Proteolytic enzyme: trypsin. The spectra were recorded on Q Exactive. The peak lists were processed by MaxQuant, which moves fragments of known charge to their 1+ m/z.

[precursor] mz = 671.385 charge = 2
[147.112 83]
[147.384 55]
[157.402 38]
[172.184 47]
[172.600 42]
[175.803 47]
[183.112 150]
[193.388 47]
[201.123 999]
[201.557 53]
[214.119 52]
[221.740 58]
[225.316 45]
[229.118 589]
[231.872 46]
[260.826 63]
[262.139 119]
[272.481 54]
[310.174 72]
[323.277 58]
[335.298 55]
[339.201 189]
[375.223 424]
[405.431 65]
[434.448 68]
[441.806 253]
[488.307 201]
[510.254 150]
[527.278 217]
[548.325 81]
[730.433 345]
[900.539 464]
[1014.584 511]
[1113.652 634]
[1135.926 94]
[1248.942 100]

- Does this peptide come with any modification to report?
  No modification to report.

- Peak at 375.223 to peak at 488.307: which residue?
  Here the gap is 113.084, a match for leucine or isoleucine (L/I) with its residue mass of 113.084.

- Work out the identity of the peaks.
  147.112 (y1); 262.139 (y2); 375.223 (y3); 488.307 (y4); 730.433 (y6); 900.539 (y8); 1014.584 (y9); 1113.652 (y10); 229.118 (b2); 548.325 (y10-H2O^2+); 310.174 (b3-H2O); 201.123 (a2); 214.119 (int. VN)

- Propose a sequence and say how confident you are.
  EVVNGLELILDK
ID confidence: 0.99
Alternative assignments: none found

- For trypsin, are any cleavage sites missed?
  Count: 0.

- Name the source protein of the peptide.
  Protein BTR1 (BTR1, Q9LZ82), residues 93 to 104; it is shared, with other genes numbering 1.

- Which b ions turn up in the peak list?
  b2.